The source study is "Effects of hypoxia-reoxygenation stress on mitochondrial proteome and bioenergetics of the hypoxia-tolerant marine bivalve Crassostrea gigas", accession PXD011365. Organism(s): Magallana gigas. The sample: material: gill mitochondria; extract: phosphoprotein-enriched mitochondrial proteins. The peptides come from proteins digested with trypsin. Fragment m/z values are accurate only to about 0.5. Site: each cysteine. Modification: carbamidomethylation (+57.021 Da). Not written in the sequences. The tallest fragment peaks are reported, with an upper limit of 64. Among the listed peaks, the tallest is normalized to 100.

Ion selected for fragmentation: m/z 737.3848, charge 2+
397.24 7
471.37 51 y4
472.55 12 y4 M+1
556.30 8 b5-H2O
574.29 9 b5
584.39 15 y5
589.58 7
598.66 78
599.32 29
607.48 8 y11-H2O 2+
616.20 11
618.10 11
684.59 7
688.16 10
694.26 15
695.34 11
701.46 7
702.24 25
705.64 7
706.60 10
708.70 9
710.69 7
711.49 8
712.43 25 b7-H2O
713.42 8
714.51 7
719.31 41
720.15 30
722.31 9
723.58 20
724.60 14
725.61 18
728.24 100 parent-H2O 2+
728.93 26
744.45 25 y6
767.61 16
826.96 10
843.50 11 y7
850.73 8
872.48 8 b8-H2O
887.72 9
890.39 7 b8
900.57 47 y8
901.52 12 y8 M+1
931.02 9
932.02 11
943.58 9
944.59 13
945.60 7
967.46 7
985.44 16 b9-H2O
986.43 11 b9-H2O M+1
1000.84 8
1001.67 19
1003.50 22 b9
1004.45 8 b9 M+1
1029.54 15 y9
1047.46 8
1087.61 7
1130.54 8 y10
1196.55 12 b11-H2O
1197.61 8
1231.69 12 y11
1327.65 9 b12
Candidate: LETTEGVCLPNLK
Chance of being right: 0.99
Other candidates: -
Calculated mass: 1472.7545 Da; Explained intensity: 44%; Cleavages seen: 9 of 12; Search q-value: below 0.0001